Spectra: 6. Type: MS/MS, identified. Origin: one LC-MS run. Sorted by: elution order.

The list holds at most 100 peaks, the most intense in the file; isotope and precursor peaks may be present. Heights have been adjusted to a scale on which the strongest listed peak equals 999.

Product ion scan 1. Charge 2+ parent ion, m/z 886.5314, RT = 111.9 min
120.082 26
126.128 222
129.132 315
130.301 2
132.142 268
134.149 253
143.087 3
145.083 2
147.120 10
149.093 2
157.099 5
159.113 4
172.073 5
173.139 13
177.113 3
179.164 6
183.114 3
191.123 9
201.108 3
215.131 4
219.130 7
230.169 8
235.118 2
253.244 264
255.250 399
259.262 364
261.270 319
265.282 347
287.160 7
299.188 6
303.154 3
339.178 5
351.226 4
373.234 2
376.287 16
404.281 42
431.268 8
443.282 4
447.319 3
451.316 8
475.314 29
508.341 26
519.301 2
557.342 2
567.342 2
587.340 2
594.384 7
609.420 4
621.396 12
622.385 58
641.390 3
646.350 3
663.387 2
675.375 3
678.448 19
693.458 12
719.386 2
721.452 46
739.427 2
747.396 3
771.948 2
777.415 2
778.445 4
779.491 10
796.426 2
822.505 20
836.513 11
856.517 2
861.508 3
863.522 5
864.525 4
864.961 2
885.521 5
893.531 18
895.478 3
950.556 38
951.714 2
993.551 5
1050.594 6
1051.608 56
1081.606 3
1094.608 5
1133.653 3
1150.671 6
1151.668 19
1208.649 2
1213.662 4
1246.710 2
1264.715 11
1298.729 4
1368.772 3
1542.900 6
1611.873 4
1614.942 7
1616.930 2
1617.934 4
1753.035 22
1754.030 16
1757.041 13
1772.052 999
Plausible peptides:
1) [TMTpro]-VAFVTGGGTGLGK[TMTpro] (0.90)
What each peak is: 120.08 (F immonium), 126.13 (reporter), 129.13 (reporter), 132.14 (reporter), 134.15 (reporter), 376.29 (a1), 404.28 (b1), 447.32 (a2), 451.32 (y1), 475.31 (b2), 508.34 (y2), 594.38 (a3), 622.39 (b3), 678.45 (y4), 693.46 (a4), 721.45 (b4), 779.49 (y5), 822.51 (b5), 836.51 (y6), 861.51 (b6-18), 893.53 (y7), 950.56 (y8), 993.55 (b8), 1051.61 (y9), 1094.61 (b9), 1133.65 (y10-17), 1150.67 (y10), 1246.71 (b11-18), 1264.72 (b11), 1368.77 (y12), 1772.05 (precursor)

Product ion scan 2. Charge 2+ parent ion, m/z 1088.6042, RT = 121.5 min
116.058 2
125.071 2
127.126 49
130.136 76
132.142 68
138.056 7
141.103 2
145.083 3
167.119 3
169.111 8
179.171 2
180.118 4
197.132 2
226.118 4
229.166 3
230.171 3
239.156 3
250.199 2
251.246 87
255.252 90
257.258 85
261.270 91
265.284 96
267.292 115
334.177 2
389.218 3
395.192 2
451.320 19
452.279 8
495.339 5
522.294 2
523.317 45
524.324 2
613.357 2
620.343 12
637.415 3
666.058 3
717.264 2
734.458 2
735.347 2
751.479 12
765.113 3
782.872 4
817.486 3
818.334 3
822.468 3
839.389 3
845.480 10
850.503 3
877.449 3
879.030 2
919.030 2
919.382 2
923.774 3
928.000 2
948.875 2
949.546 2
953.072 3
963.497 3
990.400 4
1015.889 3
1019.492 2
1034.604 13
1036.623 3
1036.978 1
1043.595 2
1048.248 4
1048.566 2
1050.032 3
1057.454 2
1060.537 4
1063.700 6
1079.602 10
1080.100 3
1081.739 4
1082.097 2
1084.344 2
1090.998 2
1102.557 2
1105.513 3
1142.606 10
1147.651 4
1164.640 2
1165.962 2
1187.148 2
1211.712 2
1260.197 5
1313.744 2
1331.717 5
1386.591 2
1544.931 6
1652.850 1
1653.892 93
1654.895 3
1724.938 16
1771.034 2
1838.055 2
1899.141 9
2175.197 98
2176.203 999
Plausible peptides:
1) [TMTpro]-FAPPQPAEPWNSVK[TMTpro] (0.90)
What each peak is: 127.13 (reporter), 130.14 (reporter), 132.14 (reporter), 451.32 (y1), 452.28 (b1), 523.32 (b2), 524.32 (b2 iso1), 637.42 (y3), 817.49 (a5), 845.48 (b5), 1034.60 (y6), 1079.60 (precursor-18^2+), 1080.10 (precursor-18^2+ iso1), 1142.61 (b8), 1331.72 (y9), 1653.89 (y12), 1654.90 (y12 iso1), 1724.94 (y13), 2176.20 (precursor)

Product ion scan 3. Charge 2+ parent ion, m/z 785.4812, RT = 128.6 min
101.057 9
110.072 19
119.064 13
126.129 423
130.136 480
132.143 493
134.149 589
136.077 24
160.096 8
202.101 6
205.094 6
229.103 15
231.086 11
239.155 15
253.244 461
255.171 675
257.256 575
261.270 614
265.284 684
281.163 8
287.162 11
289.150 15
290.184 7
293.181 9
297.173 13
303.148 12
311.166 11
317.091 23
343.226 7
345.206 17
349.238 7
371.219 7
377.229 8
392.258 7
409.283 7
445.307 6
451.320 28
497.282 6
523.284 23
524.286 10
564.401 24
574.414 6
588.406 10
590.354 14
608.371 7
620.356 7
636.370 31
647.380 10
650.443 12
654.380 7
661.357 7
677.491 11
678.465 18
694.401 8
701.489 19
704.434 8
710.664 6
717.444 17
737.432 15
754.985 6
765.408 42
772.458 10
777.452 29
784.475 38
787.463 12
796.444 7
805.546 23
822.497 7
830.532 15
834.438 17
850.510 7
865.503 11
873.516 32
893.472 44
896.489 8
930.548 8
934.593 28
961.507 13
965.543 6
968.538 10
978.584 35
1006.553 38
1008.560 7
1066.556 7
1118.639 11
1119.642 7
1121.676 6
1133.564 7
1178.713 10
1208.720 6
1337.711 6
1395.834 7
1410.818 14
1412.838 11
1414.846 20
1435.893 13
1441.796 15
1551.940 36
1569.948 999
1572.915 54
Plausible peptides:
1) [TMTpro]-SMIEQLIK[TMTpro] (0.90)
What each peak is: 126.13 (reporter), 130.14 (reporter), 132.14 (reporter), 134.15 (reporter), 451.32 (y1), 523.28 (b2), 524.29 (b2 iso1), 564.40 (y2), 608.37 (a3), 636.37 (b3), 677.49 (y3), 765.41 (b4), 805.55 (y4), 893.47 (b5), 934.59 (y5), 1006.55 (b6), 1178.71 (y7), 1569.95 (precursor)

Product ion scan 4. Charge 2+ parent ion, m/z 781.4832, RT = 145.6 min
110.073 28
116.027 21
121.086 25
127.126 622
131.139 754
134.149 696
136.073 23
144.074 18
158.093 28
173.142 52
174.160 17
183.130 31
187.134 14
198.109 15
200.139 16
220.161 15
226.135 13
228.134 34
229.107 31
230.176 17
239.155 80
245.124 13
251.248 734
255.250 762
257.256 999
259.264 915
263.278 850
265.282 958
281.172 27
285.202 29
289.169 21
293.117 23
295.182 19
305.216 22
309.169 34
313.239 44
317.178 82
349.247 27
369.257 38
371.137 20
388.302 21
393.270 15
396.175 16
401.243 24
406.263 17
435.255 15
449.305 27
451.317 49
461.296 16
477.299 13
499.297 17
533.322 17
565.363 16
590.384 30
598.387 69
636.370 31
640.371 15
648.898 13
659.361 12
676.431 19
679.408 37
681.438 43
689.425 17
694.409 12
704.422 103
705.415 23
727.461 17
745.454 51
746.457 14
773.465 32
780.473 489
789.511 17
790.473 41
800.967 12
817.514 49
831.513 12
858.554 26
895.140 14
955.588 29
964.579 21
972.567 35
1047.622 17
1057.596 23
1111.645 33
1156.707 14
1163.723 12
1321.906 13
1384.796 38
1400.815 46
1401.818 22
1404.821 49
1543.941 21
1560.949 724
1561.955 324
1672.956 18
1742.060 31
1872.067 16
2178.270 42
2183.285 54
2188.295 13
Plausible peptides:
1) [TMTpro]-TALNLFFK[TMTpro] (0.90)
What each peak is: 127.13 (reporter), 131.14 (reporter), 134.15 (reporter), 305.22 (tag ion), 406.26 (b1), 449.31 (a2), 451.32 (y1), 477.30 (b2), 590.38 (b3), 598.39 (y2), 676.43 (a4), 704.42 (b4), 745.45 (y3), 746.46 (y3 iso1), 789.51 (a5), 817.51 (b5), 858.55 (y4), 964.58 (b6), 972.57 (y5), 1111.65 (b7), 1156.71 (y7), 1561.96 (precursor)

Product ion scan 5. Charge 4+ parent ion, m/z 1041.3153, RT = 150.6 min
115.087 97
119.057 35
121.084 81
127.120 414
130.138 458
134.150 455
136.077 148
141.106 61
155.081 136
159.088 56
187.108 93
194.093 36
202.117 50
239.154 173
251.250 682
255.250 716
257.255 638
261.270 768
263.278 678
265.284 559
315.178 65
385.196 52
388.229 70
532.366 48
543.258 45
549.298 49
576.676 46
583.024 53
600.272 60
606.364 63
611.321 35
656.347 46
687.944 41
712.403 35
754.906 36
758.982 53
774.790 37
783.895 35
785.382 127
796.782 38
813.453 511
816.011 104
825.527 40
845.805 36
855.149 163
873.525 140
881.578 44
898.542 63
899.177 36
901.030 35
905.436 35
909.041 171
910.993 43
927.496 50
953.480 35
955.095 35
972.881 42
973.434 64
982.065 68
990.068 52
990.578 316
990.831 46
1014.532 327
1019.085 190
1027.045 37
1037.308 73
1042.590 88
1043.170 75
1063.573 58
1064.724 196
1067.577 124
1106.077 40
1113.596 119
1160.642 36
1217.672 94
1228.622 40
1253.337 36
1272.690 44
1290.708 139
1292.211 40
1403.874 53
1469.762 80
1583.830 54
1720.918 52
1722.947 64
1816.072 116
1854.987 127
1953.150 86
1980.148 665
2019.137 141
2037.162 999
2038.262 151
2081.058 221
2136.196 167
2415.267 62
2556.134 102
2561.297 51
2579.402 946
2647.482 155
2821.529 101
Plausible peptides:
1) [TMTpro]-LITK[TMTpro]PQNLNDAYGPPSNFLEIDVSNPQTVGVGR (0.99)
What each peak is: 127.12 (reporter), 130.14 (reporter), 134.15 (reporter), 136.08 (Y immonium), 388.23 (y4), 543.26 (internal PPSNF), 758.98 (b8^2+), 783.90 (y15-17^2+), 813.45 (y8), 816.01 (b9^2+), 873.53 (b10^2+), 909.04 (b11^2+), 927.50 (y9), 982.07 (b12-17^2+), 990.58 (b12^2+), 1014.53 (y10), 1019.09 (b13^2+), 1064.72 (b4), 1113.60 (y11), 1228.62 (y12), 1403.87 (b7), 1583.83 (y15), 1980.15 (b12), 2019.14 (b13-18), 2037.16 (b13), 2579.40 (b18), 2821.53 (b20)

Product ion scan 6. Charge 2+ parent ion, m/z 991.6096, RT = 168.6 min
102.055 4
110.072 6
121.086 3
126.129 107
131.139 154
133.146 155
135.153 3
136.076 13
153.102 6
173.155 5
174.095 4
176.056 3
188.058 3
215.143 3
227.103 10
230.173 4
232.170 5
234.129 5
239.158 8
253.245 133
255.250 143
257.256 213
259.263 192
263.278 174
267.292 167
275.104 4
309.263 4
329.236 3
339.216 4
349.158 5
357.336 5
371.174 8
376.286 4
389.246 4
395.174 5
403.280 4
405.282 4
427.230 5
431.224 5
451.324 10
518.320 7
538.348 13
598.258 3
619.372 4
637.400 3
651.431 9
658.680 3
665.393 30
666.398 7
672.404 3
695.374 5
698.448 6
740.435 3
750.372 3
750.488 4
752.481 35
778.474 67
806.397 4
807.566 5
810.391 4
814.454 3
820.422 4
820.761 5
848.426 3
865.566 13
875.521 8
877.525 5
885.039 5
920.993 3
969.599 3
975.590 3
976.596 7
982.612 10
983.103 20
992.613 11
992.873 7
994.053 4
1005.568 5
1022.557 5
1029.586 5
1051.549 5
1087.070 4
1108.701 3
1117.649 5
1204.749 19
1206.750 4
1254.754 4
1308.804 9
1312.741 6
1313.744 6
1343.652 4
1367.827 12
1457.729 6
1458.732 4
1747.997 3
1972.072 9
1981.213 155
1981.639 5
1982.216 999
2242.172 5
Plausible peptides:
1) [TMTpro]-VNFLPEIITLSK[TMTpro] (0.90)
What each peak is: 102.06 (E immonium), 126.13 (reporter), 131.14 (reporter), 133.15 (reporter), 135.15 (reporter), 376.29 (a1), 451.32 (y1), 518.32 (b2), 538.35 (y2), 637.40 (a3), 651.43 (y3), 665.39 (b3), 666.40 (b3 iso1), 752.48 (y4), 778.47 (b4), 865.57 (y5), 875.52 (b5), 982.61 (precursor-18^2+), 983.10 (precursor-17^2+), 1117.65 (b7), 1204.75 (y8), 1982.22 (precursor)

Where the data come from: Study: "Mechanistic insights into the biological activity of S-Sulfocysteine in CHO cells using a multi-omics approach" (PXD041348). The sample under study is from Cricetulus griseus. The sample: run type: fraction series; strain: CHO-K1 GS; material: cells; extract: tryptic peptides, high pH reversed-phase fraction; fraction: fraction 4. Cleavage enzyme: trypsin. The measurements were made on timsTOF Pro.